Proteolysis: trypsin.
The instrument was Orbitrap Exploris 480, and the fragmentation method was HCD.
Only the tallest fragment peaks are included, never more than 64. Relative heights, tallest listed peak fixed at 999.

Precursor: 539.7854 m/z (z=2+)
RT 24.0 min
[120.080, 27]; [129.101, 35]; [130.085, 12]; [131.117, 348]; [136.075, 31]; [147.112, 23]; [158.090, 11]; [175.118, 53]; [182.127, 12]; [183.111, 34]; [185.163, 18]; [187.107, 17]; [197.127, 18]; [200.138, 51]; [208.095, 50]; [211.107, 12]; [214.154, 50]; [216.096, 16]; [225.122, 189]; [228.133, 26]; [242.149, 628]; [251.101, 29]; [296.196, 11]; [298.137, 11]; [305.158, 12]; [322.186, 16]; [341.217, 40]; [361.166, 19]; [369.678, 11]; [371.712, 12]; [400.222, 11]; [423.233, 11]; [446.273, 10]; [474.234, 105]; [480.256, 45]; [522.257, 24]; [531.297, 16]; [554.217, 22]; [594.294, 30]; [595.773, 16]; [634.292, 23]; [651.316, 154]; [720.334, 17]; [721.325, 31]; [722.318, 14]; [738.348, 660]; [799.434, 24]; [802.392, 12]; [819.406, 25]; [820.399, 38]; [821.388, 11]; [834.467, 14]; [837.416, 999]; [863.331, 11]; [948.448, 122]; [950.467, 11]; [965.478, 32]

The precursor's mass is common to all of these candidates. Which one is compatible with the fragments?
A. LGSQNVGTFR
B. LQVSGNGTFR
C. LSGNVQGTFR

B, i.e. LQVSGNGTFR. The number of matched b and y ions is 5 for A, 12 for B and 5 for C.

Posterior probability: 0.99
Marked peaks: imm. F at 120.080 | y1-NH3 at 158.090 | y1 at 175.118 | int(VS) at 187.107 | int(QV-CO) at 200.138 | a2 at 214.154 | b2-NH3 at 225.122 | int(QV) at 228.133 | b2 at 242.149 | y2-NH3 at 305.158 | y2 at 322.186 | b3 at 341.217 | y7-NH3²⁺ at 361.166 | y7²⁺ at 369.678 | y3 at 423.233 | y9-H2O²⁺ at 474.234 | y4 at 480.256 | y5 at 594.294 | y6-NH3 at 634.292 | y6 at 651.316 | y7-H2O at 720.334 | y7-NH3 at 721.325 | y7 at 738.348 | y8-H2O at 819.406 | y8 at 837.416 | y9-NH3 at 948.448 | y9 at 965.478